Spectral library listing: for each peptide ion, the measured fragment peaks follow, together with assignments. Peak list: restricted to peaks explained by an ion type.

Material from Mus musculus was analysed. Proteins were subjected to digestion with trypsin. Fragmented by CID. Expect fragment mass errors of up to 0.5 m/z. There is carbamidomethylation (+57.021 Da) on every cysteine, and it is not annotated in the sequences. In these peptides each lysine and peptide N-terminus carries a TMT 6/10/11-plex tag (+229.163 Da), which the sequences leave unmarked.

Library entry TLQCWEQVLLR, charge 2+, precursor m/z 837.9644
331.1(13) "b1"
444.1(14) "b2"
572.2(20) "b3"
628.3(39) "y5"
732.2(21) "b4"
757.1(12) "y6"
828.9(100) "prec-H2O²⁺"
918.3(13) "b5"
943.3(8) "y7"
1047.3(30) "b6"
1103.2(22) "y8"
1104.3(8) "y8 M+1"
1175.4(13) "b7"
1231.3(17) "y9"
1232.1(9) "y9 M+1"
1274.5(21) "b8"
1344.4(21) "y10"
1345.6(8) "y10 M+1"
1387.4(12) "b9"
1500.5(18) "b10"
Estimated probability: 0.99